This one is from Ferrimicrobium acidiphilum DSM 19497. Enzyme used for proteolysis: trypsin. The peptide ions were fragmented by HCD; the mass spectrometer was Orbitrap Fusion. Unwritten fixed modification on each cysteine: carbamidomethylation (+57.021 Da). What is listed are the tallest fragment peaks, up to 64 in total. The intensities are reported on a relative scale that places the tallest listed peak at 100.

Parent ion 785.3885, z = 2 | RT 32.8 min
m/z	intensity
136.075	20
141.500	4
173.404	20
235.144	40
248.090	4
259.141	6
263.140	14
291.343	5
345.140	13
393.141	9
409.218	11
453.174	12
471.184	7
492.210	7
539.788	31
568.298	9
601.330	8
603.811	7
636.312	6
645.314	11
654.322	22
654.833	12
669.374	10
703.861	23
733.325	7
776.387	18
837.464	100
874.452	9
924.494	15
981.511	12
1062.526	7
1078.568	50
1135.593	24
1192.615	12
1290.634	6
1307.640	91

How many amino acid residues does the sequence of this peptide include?
A total of 15 residues.

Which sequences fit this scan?
YVN[Deamidated]GGPGSPAFLYAR
Confidence in the match: 99%

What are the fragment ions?
136.075 immonium Y, 235.144 a2, 263.140 b2, 409.218 y3, 492.210 b5, 539.788 y10^2, 568.298 y11^2, 645.314 y13-H2O^2, 654.322 y13^2, 669.374 y5, 703.861 y14^2, 733.325 b8, 776.387 prec-H2O^2, 837.464 y7, 924.494 y8, 981.511 y9, 1078.568 y10, 1135.593 y11, 1192.615 y12, 1307.640 y13

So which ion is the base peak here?
Ion y7 is the peak at m/z 837.464: the last 7 residues (PAFLYAR), charge 1+.

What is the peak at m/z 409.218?
Assignment for m/z 409.218: y3, i.e. the last 3 residues (YAR), charge 1+.

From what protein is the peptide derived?
Kynureninase (kynU, A0A0D8FX77), residues 230 to 244.